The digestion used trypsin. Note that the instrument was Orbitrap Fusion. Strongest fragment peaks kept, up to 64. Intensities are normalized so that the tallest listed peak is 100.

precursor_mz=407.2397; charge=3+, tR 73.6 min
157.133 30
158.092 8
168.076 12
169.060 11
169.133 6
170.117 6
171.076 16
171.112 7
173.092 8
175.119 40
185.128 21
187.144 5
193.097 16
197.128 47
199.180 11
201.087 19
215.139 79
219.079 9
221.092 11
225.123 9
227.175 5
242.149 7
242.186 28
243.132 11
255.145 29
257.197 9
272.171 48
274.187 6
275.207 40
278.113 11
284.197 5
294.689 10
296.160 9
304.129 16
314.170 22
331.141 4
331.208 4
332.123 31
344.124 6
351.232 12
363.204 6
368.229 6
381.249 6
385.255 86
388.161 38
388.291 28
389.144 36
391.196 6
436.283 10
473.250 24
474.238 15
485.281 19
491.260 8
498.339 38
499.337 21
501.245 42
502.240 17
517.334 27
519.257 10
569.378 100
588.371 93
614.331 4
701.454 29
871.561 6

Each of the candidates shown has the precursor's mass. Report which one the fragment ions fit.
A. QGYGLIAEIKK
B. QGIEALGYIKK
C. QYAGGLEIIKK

Answer: A
The b and y ion matches total 10 for A, 2 for B and 2 for C.

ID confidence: 0.99
Fragment matches:
158.092 a2
168.076 b2-18
169.060 b2-17
257.197 y2-18
275.207 y2
278.113 internal GYG
284.197 internal GLI
294.689 y5^2
296.160 internal IAE-18
314.170 internal IAE
331.141 b3-18
332.123 b3-17
351.232 y6^2
388.161 b4-18
388.291 y3
389.144 b4-17
391.196 internal GYGL
436.283 y8^2
491.260 a5
501.245 b5-18
517.334 y4
519.257 b5
588.371 y5
614.331 b6-18
701.454 y6
871.561 y8